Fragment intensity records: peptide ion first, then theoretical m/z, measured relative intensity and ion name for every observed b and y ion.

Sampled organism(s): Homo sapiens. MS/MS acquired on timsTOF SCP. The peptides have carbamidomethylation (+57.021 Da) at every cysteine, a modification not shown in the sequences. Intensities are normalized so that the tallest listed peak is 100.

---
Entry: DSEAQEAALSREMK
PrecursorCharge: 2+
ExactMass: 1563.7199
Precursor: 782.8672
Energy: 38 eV
ions:
  531.205: 100  # b5
  1158.539: 95  # b11
  905.487: 75  # y8
  403.146: 56  # b4
  650.329: 50  # y5
  763.413: 46  # y6
  1034.530: 45  # y9
  834.450: 44  # y7

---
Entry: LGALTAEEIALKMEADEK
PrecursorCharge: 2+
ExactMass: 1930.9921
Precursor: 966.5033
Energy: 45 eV
ions:
  391.182: 100  # y3
  722.303: 90  # y6
  462.219: 87  # y4
  591.262: 83  # y5
  1210.704: 81  # b12
  850.398: 78  # y7
  898.488: 78  # b9
  1147.603: 58  # y10
  242.150: 56  # b3
  656.361: 48  # b7
  969.525: 48  # b10
  1034.519: 40  # y9
  1082.609: 35  # b11
  456.282: 21  # b5
  963.482: 20  # y8

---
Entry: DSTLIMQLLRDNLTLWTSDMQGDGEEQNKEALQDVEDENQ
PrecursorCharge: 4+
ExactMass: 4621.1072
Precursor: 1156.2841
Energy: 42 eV
ions:
  1238.614: 100  # b21(2+)
  957.511: 70  # b16(2+)
  700.864: 64  # b12(2+)
  261.119: 52  # y2
  807.930: 50  # b14(2+)
  1355.057: 47  # y24(2+)
  304.114: 47  # b3
  902.465: 46  # b8
  505.189: 43  # y4
  733.300: 43  # y6
  848.327: 39  # y7
  661.323: 34  # b6
  634.231: 17  # y5

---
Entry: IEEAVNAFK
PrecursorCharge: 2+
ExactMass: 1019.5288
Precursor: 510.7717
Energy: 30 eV
ions:
  778.409: 100  # y7
  649.367: 98  # y6
  294.181: 68  # y2
  542.282: 47  # b5
  365.218: 36  # y3
  907.452: 34  # y8
  443.214: 30  # b4
  479.261: 28  # y4
  243.134: 26  # b2
  372.177: 21  # b3
  874.430: 21  # b8
  578.330: 19  # y5

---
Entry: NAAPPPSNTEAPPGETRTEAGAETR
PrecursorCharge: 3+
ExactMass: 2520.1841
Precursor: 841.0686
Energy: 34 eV
ions:
  257.124: 100  # b3
  354.177: 68  # b4
  1035.988: 61  # y20(2+)
  1084.514: 51  # y21(2+)
  1133.041: 49  # y22(2+)
  850.405: 28  # b9

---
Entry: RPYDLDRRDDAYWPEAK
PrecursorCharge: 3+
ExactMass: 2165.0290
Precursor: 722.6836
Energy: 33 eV
ions:
  532.251: 100  # b4
  861.903: 71  # b13(2+)
  703.844: 67  # y11(2+)
  687.331: 64  # b11(2+)
  1010.469: 63  # b16(2+)
  444.245: 60  # y4
  645.336: 60  # b5
  760.362: 58  # b6
  594.299: 53  # b9(2+)
  974.950: 39  # b15(2+)
  864.425: 6  # y7

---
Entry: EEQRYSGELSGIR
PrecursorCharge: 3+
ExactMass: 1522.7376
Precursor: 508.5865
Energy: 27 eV
ions:
  432.257: 100  # y4
  545.341: 61  # y5
  490.209: 60  # b8(2+)
  731.405: 60  # y7
  569.304: 56  # y10(2+)
  793.348: 49  # b6
  397.177: 42  # b6(2+)
  697.855: 41  # y12(2+)
  979.412: 41  # b8
  633.333: 40  # y11(2+)
  273.174: 40  # y5(2+)
  543.252: 36  # b4
  850.369: 34  # b7
  345.224: 33  # y3
  674.383: 29  # y6
  706.315: 23  # b5
  818.437: 9  # y8

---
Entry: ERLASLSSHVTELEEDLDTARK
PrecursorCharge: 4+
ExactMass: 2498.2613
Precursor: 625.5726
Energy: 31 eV
ions:
  590.326: 100  # y5
  818.437: 48  # y7
  898.937: 40  # b16(2+)
  540.793: 35  # b10(2+)
  712.381: 35  # b13(2+)
  475.299: 33  # y4
  352.208: 31  # y6(2+)
  491.259: 28  # b9(2+)
  915.447: 28  # y16(2+)
  409.722: 28  # y7(2+)
  1107.566: 26  # y20(2+)
  595.307: 25  # y10(2+)
  474.243: 24  # y8(2+)
  379.214: 24  # b7(2+)
  844.452: 23  # b8
  759.886: 21  # y13(2+)
  295.666: 21  # y5(2+)
  776.902: 20  # b14(2+)
  841.423: 20  # b15(2+)
  703.410: 20  # y6
  757.420: 20  # b7
  710.352: 19  # y12(2+)
  538.765: 19  # y9(2+)
  1076.522: 18  # y9
  981.511: 18  # b9
  670.388: 16  # b6
  303.214: 15  # y2
  947.479: 14  # y8
  374.251: 14  # y3
  399.235: 13  # b3
  655.839: 12  # b12(2+)
  1012.992: 11  # b18(2+)
  828.415: 11  # y14(2+)
  1181.627: 8  # b11
  1189.606: 6  # y10
  557.304: 2  # b5
  591.317: 2  # b11(2+)

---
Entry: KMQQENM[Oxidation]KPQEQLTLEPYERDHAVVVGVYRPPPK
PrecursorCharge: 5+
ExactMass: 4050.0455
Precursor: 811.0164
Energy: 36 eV
ions:
  517.742: 100  # b8(2+)
  645.302: 78  # b5
  556.335: 65  # y10(2+)
  986.977: 61  # b16(2+)
  757.436: 51  # y6
  758.848: 41  # b12(2+)
  438.271: 36  # y4
  630.297: 30  # b10(2+)
  1034.476: 21  # b8
  1012.594: 18  # y9
  815.390: 18  # b13(2+)
  913.525: 17  # y8
  260.143: 13  # b2

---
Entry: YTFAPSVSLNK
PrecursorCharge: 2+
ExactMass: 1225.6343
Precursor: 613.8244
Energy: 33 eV
ions:
  744.425: 100  # y7
  461.272: 70  # y4
  265.118: 43  # b2
  815.462: 34  # y8
  374.240: 31  # y3
  412.187: 28  # b3
  483.224: 22  # b4
  962.531: 20  # y9
  560.340: 19  # y5
  647.372: 19  # y6
  1063.578: 14  # y10
  580.277: 9  # b5

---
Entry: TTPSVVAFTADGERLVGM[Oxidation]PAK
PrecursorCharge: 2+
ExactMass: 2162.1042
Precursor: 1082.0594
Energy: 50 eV
ions:
  486.256: 100  # b5
  1073.577: 97  # y10
  519.260: 84  # y5
  1090.542: 74  # b11
  656.361: 73  # b7
  1188.604: 73  # y11
  618.328: 72  # y6
  315.203: 71  # y3
  585.324: 67  # b6
  887.513: 52  # y8
  975.515: 52  # b10
  462.238: 45  # y4

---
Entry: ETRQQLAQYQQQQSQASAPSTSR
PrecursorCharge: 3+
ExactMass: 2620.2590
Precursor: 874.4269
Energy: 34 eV
ions:
  623.812: 100  # b10(2+)
  776.390: 87  # y8
  559.783: 85  # b9(2+)
  705.353: 85  # y7
  515.257: 75  # b4
  363.199: 71  # y3
  815.900: 69  # b13(2+)
  923.446: 60  # b15(2+)
  955.496: 60  # b8
  618.321: 56  # y6
  833.893: 55  # y15(2+)
  643.316: 45  # b5
  751.871: 41  # b12(2+)
  827.437: 39  # b7
  991.480: 38  # y10
  958.964: 35  # b16(2+)
  752.361: 34  # y14(2+)
  933.440: 27  # y17(2+)
  547.283: 8  # y5

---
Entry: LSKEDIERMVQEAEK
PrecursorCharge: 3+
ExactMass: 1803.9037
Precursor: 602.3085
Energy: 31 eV
ions:
  846.417: 100  # y14(2+)
  551.782: 63  # b9(2+)
  674.332: 63  # y11(2+)
  729.867: 63  # b12(2+)
  665.345: 59  # b11(2+)
  829.906: 55  # b14(2+)
  834.403: 54  # y7
  573.288: 51  # b5
  276.155: 45  # y2
  765.385: 45  # b13(2+)
  738.854: 42  # y12(2+)
  495.755: 42  # y8(2+)
  604.294: 41  # y5
  616.819: 41  # y10(2+)
  458.261: 41  # b4
  347.193: 39  # y3
  703.362: 37  # y6
  476.235: 37  # y4
  560.277: 30  # y9(2+)
  802.901: 29  # y13(2+)

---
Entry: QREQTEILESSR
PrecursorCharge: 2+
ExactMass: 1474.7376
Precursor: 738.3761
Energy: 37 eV
ions:
  478.226: 100  # y4
  285.167: 98  # b2
  1127.569: 76  # b9
  414.210: 73  # b3
  591.310: 73  # y5
  772.358: 66  # b6
  998.527: 38  # b8
  833.436: 37  # y7
  704.394: 28  # y6